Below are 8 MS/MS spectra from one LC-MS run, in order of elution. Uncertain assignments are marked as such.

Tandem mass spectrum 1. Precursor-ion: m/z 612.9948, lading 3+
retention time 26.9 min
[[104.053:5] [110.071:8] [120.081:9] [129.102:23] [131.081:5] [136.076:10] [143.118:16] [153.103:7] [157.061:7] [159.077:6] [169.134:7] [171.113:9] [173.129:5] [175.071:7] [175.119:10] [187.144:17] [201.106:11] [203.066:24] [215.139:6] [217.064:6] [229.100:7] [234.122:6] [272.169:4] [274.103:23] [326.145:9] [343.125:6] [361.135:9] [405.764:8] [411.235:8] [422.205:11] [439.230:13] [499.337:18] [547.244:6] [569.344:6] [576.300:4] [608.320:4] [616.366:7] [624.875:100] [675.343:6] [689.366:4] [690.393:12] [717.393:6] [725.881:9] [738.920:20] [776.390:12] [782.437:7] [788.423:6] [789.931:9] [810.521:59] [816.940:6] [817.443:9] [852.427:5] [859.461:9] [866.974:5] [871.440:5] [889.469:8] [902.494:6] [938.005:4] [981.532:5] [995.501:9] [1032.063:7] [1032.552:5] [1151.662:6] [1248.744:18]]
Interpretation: SDASPMPGGNLPTLPVKR - highly likely
Formula: C79H133N23O25S
Error: +3.4 ppm
Stretches of unproven order: S1-D2, P7-L11, P12-L14, P15-K17
Assignments:
| m/z | ion |
|---|---|
| 624.875 | y12^2 |
| 810.521 | y7 |
| 203.066 | b2 |
| 274.103 | b3 |
| 738.920 | y14^2 |
| 1248.744 | y12 |
| 499.337 | y4 |
| 187.144 | int TL-28 |
| 439.230 | int PGGNL |
| 690.393 | y13^2 |
| 201.106 | int PM-28 |
| 175.119 | y1 |
| 326.145 | int PGGN |
| 361.135 | b4 |
| 405.764 | y7^2 |
| 782.437 | y15^2 |
| 229.100 | int PM |
| 175.071 | a2 |
| 616.366 | y12-17^2 |
| 343.125 | b4-18 |
| 159.077 | int AS |
| 215.139 | int TL |
| 104.053 | M immonium |
| 131.081 | int AS-28 |

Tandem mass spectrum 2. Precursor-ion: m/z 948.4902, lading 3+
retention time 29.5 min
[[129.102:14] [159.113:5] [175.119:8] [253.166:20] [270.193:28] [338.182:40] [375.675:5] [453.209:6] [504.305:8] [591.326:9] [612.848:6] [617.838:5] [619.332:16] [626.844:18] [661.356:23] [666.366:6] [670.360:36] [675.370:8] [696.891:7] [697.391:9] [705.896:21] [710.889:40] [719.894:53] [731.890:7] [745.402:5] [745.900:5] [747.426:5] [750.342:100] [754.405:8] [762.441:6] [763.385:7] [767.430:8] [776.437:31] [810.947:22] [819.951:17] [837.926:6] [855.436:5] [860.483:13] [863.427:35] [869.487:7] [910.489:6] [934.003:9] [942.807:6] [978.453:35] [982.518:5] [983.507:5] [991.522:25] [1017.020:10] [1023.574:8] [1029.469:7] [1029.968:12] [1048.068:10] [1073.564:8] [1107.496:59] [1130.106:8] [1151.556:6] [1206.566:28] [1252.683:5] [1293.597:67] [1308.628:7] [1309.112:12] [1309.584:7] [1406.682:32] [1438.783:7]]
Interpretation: AAVEDVLITKEPDWN[Deamidated]GSGTLATGSVRR - about even
Assignments:
| m/z | ion |
|---|---|
| 1017.020 | y19^2 |
| 1073.564 | y20^2 |
| 175.119 | y1 |
| 1130.106 | y21^2 |
| 731.890 | y14^2 |
| 837.926 | y16^2 |

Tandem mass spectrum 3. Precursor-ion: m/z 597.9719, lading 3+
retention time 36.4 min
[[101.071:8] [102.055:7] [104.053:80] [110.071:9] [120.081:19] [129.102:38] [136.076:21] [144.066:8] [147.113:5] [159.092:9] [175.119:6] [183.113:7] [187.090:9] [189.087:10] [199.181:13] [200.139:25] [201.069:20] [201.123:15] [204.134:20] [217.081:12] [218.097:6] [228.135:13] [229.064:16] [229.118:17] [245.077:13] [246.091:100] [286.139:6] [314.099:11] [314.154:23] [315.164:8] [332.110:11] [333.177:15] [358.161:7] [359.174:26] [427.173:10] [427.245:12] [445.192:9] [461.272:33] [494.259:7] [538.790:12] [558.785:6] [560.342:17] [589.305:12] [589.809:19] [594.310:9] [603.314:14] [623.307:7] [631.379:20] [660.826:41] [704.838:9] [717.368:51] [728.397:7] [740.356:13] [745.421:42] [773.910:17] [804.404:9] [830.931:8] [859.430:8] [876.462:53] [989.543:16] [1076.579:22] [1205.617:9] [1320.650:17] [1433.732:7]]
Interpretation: MNILDESLMNAVKEGK - almost certain
Formula: C75H130N20O26S2
Error: +1.8 ppm
Stretches of unproven order: none
Assignments:
| m/z | ion |
|---|---|
| 246.091 | b2 |
| 104.053 | M immonium |
| 876.462 | y8 |
| 717.368 | y13^2 |
| 745.421 | y7 |
| 660.826 | y12^2 |
| 129.102 | y1-18 |
| 461.272 | y4 |
| 359.174 | b3 |
| 200.139 | int NI-28 |
| 1076.579 | y10 |
| 631.379 | y6 |
| 204.134 | y2 |
| 1320.650 | y12 |
| 773.910 | y14^2 |
| 560.342 | y5 |
| 229.118 | int LD |
| 229.064 | b2-17 |
| 989.543 | y9 |
| 333.177 | y3 |
| 201.123 | int SL |
| 603.314 | y11^2 |
| 228.135 | int NI |
| 245.077 | int DE |
| 217.081 | int ES |
| 538.790 | y10^2 |
| 314.099 | int DES-18 |
| 332.110 | int DES |
| 189.087 | int ES-28 |
| 1205.617 | y11 |
| 445.192 | int LDES |
| 594.310 | y11-18^2 |
| 859.430 | y8-17 |
| 315.164 | y3-18 |
| 830.931 | y15^2 |
| 102.055 | E immonium |
| 183.113 | int SL-18 |
| 728.397 | y7-17 |
| 358.161 | int LDE |
| 1433.732 | y13 |
| 218.097 | a2 |
| 147.113 | y1 |

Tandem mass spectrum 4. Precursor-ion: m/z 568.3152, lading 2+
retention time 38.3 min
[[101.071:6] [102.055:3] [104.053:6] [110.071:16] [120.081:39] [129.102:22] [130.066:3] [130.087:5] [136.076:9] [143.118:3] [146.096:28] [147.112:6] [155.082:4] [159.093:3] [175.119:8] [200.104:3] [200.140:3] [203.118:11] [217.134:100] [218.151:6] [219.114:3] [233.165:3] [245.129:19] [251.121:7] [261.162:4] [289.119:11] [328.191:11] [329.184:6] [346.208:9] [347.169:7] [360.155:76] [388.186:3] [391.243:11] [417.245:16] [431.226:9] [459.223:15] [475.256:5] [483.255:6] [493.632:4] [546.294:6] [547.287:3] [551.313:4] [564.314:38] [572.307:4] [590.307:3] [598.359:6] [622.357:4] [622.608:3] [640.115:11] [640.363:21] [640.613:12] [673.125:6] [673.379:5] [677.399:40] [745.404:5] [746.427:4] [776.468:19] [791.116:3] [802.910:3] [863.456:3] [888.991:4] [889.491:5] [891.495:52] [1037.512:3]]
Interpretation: [Delta:H(2)C(2)]-AFDVIFAQAK - highly likely
Error: +7.5 ppm
Stretches of unproven order: A1-F2
Assignments:
| m/z | ion |
|---|---|
| 217.134 | a2 |
| 360.155 | b3 |
| 891.495 | y8 |
| 677.399 | y6 |
| 120.081 | F immonium |
| 564.314 | y5 |
| 129.102 | y1-18 |
| 245.129 | b2 |
| 776.468 | y7 |
| 417.245 | y4 |
| 459.223 | b4 |
| 431.226 | a4 |
| 346.208 | y3 |
| 347.169 | int FAQ |
| 329.184 | y3-17 |
| 218.151 | y2 |
| 147.112 | y1 |
| 101.071 | Q immonium |
| 475.256 | int FDVI |
| 130.087 | y1-17 |
| 261.162 | int IF |
| 572.307 | b5 |
| 200.104 | int AQ |
| 547.287 | y5-17 |
| 219.114 | int FA |
| 200.140 | y2-18 |
| 233.165 | int IF-28 |

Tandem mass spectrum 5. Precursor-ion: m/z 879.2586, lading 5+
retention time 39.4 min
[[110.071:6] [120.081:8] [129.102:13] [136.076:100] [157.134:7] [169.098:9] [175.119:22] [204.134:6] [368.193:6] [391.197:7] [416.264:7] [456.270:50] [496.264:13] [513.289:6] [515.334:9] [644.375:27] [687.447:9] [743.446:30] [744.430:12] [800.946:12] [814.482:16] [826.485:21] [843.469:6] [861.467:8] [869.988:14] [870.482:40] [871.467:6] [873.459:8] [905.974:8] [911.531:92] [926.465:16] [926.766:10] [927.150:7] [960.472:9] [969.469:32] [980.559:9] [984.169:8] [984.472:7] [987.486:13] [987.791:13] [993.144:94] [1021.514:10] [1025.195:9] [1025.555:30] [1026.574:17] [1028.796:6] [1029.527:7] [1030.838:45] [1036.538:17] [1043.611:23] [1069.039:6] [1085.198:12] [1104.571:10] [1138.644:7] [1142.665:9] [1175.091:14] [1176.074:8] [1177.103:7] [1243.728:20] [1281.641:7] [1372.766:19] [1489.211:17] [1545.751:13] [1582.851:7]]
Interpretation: AISSRLGKETETNVSNYFTLHPDSEEALYLNPAVEVLQR via the M+1 peak - more likely than not; else AISSRLGKETETNVSNYFTLHPDSEEALYLN[Deamidated]PAVEVLQR - less likely
Either deamidation, or the instrument picked a heavier isotope.
Assignments (first sequence):
| m/z | ion |
|---|---|
| 136.076 | Y immonium |
| 993.144 | b27^3 |
| 911.531 | y8 |
| 456.270 | y8^2 |
| 1030.838 | b28^3 |
| 969.469 | b26^3 |
| 743.446 | y6 |
| 1025.555 | y9 |
| 644.375 | y5 |
| 175.119 | y1 |
| 1026.574 | b10-17 |
| 1489.211 | b27^2 |
| 814.482 | y7 |
| 926.465 | b25^3 |
| 1175.091 | b21^2 |
| 1545.751 | b28^2 |
| 496.264 | b14^3 |
| 1085.198 | b29^3 |
| 515.334 | y4 |
| 169.098 | int PA |
| 120.081 | F immonium |
| 391.197 | int YLN |
| 416.264 | y3 |
| 157.134 | a2 |
| 1138.644 | y10 |
| 110.071 | H immonium |
| 513.289 | y9^2 |

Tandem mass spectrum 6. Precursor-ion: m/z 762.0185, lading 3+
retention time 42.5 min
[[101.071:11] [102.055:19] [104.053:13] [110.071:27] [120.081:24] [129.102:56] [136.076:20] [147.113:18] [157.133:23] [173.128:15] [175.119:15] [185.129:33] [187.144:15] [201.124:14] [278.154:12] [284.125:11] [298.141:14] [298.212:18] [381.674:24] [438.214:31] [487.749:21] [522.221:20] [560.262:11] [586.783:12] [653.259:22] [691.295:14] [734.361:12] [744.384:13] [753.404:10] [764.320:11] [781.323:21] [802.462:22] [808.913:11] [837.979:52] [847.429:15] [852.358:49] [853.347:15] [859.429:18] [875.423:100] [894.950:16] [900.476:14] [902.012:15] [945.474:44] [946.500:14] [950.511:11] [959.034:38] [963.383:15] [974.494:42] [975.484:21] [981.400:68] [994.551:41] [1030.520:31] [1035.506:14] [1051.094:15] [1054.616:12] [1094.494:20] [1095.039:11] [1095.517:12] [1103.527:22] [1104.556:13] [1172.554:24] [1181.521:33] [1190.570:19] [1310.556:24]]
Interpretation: C[Propionamide]RTQMALVESIEAQMDEMK - more likely than not
Assignments:
| m/z | ion |
|---|---|
| 875.423 | b7 |
| 981.400 | y8 |
| 129.102 | y1-18 |
| 852.358 | y7 |
| 974.494 | b8 |
| 1181.521 | y10 |
| 185.129 | int AL |
| 438.214 | b7^2 |
| 1310.556 | y11 |
| 1172.554 | b10-18 |
| 381.674 | b6^2 |
| 157.133 | int AL-28 |
| 653.259 | y5 |
| 1103.527 | b9 |
| 781.323 | y6 |
| 487.749 | b8^2 |
| 1094.494 | y9 |
| 522.221 | y4 |
| 102.055 | E immonium |
| 1190.570 | b10 |
| 147.113 | y1 |
| 963.383 | y8-18 |
| 173.128 | int SI-28 |
| 847.429 | a7 |
| 946.500 | a8 |
| 201.124 | int SI |
| 691.295 | b5 |
| 104.053 | M immonium |
| 586.783 | b10-18^2 |
| 278.154 | y2 |
| 560.262 | b4 |
| 101.071 | Q immonium |

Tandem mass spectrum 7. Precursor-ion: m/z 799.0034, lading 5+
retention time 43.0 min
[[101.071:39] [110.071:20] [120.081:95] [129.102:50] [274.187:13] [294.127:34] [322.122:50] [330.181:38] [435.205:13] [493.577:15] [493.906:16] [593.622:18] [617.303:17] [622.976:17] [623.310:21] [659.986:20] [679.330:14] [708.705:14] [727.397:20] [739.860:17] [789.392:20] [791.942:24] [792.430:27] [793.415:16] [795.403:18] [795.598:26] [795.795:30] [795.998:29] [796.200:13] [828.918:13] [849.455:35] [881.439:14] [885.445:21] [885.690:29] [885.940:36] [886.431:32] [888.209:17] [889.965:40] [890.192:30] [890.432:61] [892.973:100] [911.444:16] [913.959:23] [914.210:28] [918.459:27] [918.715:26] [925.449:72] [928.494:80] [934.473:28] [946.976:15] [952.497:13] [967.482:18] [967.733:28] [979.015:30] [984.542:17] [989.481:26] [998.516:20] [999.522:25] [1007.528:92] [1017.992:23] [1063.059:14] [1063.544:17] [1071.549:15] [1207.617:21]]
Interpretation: FC[Propionamide]LPNSHVMIHQVSGGAQGTASDVERTIGFMFNLKK - about even
Assignments:
| m/z | ion |
|---|---|
| 892.973 | y15^2 |
| 120.081 | F immonium |
| 1007.528 | y18^2 |
| 928.494 | y16^2 |
| 925.449 | b17^2 |
| 129.102 | y1-18 |
| 322.122 | b2 |
| 101.071 | Q immonium |
| 849.455 | y14^2 |
| 294.127 | a2 |
| 795.795 | precursor-17^5 M+1 |
| 979.015 | y17^2 |
| 795.998 | precursor-17^5 M+2 |
| 795.598 | precursor-17^5 |
| 989.481 | b18^2 |
| 791.942 | y13^2 |
| 1017.992 | b19^2 |
| 1207.617 | y23^2 |
| 659.986 | b18^3 |
| 789.392 | b13^2 |
| 110.071 | H immonium |
| 998.516 | y18-18^2 |
| 795.403 | precursor-18^5 |
| 593.622 | b16^3 |
| 739.860 | b12^2 |
| 984.542 | y8 |
| 617.303 | b17^3 |
| 493.577 | b12^3 |
| 1071.549 | y19^2 |
| 1063.059 | y19-17^2 |
| 796.200 | precursor-17^5 M+3 |
| 435.205 | b3 |

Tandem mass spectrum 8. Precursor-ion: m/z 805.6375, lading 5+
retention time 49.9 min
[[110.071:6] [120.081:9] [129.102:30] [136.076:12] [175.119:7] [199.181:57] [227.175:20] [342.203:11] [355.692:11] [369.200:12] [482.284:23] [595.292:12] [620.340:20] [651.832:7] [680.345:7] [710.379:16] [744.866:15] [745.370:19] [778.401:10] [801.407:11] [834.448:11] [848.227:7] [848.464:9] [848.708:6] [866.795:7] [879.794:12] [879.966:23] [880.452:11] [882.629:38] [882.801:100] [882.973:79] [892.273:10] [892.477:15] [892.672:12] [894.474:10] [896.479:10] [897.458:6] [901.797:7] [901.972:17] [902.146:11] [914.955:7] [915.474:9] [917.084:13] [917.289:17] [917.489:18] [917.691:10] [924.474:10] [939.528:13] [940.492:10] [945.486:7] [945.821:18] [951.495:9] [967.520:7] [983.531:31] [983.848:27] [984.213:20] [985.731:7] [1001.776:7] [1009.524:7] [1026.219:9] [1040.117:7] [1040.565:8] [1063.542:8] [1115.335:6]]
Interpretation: AHYAVHVPGGEAIGELTSGVLSPSLMKGIALAYLPAAYAK via the M+1 peak - highly likely
Formula: C185H292N46O52S
Stretches of unproven order: A1-V7, P8-A12, T17-S22, P23-L31, Y33-L34, P35-K40
Assignments:
| m/z | ion |
|---|---|
| 129.102 | y1-18 |
| 620.340 | y6 |
| 745.370 | b15^2 M+1 |
| 744.866 | b15^2 |
| 939.528 | y18^2 |
| 136.076 | Y immonium |
| 595.292 | b12^2 |
| 801.407 | b16^2 |
| 778.401 | b7 |
| 896.479 | y8 |
| 680.345 | b14^2 |
| 967.520 | y9 |
| 914.955 | b19-18^2 |
| 651.832 | b13^2 |
| 110.071 | H immonium |

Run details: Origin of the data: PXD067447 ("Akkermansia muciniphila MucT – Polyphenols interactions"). The sample was obtained from Akkermansia muciniphila ATCC BAA-835. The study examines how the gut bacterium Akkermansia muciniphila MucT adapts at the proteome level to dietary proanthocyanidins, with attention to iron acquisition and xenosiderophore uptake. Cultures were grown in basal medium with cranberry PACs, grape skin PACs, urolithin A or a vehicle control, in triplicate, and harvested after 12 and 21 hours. Conditions of this sample: strain: MucT (ATCC BAA-835); material: cells; medium: basal medium; treatment: vehicle control; time: 21 h. enzyme=trypsin. The mass spectrometer used was Orbitrap Exploris 480, with HCD as the fragmentation method.